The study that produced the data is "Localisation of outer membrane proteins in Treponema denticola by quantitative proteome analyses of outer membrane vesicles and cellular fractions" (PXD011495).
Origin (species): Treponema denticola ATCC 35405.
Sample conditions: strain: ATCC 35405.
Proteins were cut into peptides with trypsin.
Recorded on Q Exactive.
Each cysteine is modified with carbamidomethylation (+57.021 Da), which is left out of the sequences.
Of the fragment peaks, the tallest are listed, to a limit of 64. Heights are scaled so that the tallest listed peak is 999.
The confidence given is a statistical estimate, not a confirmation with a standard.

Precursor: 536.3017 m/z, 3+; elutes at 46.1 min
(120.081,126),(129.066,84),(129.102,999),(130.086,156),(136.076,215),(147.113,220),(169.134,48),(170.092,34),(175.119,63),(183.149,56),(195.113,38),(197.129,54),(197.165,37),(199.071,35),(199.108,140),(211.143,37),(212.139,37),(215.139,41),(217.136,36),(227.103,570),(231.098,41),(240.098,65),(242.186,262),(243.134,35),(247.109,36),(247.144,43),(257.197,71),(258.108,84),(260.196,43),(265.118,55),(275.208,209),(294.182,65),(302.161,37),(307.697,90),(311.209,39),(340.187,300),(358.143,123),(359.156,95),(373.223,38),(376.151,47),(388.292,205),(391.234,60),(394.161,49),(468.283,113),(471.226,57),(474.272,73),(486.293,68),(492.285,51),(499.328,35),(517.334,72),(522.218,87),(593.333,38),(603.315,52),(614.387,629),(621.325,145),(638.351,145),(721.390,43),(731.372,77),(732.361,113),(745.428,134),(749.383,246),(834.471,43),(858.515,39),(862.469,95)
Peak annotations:
129.102: y1-H2O
130.086: y1-NH3
136.076: imm. Y
147.113: y1
199.108: internal-PE-CO
211.143: b2-NH3
215.139: internal-EL-CO
227.103: internal-PE
231.098: internal-TE
240.098: internal-EQ-H2O
242.186: internal-LK
243.134: internal-EL
247.109: internal-YT-H2O
257.197: y2-H2O
258.108: internal-EQ
265.118: internal-YT
275.208: y2
302.161: b5-H2O(2+)
307.697: y5(2+)
340.187: internal-PEL
358.143: internal-MPE
359.156: internal-TEQ
376.151: internal-YTE-H2O
388.292: y3
391.234: b3
394.161: internal-YTE
468.283: internal-PELK
471.226: internal-IMPE
474.272: b4-H2O
492.285: b4
499.328: y4-H2O
517.334: y4
522.218: internal-YTEQ
593.333: a5
603.315: b5-H2O
614.387: y5
621.325: b5
721.390: a6
731.372: b6-H2O
732.361: b6-NH3
745.428: y6
749.383: b6
834.471: a7
858.515: y7
862.469: b7
Proposed peptide: KVYTEQIMPELKK
Confidence in the match: firm, 99%
PTMs: none | Molecular formula: C73H123N17O21S | Calculated monoisotopic mass: 1605.8800 Da | Error: +2.0 ppm | Backbone bonds with an ion: 10 of 12 | Species: Treponema denticola | Order taken from the database: K1-Y3